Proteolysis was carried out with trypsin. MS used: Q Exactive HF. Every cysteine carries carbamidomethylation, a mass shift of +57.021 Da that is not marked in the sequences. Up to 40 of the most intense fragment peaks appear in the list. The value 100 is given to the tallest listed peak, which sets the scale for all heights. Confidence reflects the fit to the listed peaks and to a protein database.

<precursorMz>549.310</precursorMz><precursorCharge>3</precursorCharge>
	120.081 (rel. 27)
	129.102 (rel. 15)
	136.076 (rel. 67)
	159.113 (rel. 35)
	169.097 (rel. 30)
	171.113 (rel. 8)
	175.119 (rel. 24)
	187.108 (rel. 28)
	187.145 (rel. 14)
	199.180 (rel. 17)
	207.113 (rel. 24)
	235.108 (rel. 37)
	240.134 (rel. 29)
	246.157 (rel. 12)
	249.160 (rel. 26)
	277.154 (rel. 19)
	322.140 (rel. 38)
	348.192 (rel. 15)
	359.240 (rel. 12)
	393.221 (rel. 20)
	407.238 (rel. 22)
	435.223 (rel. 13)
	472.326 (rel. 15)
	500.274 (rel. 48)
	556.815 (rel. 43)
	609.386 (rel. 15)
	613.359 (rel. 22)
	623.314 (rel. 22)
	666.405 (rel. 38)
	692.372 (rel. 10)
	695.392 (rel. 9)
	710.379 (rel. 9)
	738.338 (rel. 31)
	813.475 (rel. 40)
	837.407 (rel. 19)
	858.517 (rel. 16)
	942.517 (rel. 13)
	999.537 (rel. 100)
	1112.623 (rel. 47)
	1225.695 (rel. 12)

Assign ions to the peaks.
120.081 is imm(F); 136.076 is imm(Y); 159.113 is a2; 169.097 is b2-H2O; 171.113 is internal LG; 175.119 is y1; 187.108 is b2; 207.113 is internal AY-CO; 235.108 is internal AY; 240.134 is b3-H2O; 246.157 is y2; 249.160 is internal YI-CO; 277.154 is internal YI; 322.140 is internal SAY; 348.192 is internal AYI; 359.240 is y3; 407.238 is y7(2+); 435.223 is internal SAYI; 472.326 is y4; 500.274 is y9(2+); 556.815 is y10(2+); 609.386 is y5; 613.359 is y11(2+); 666.405 is y6; 813.475 is y7; 942.517 is y8; 999.537 is y9; 1112.623 is y10

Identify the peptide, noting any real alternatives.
{"VSAYILGEFGHLLAR": "90%"}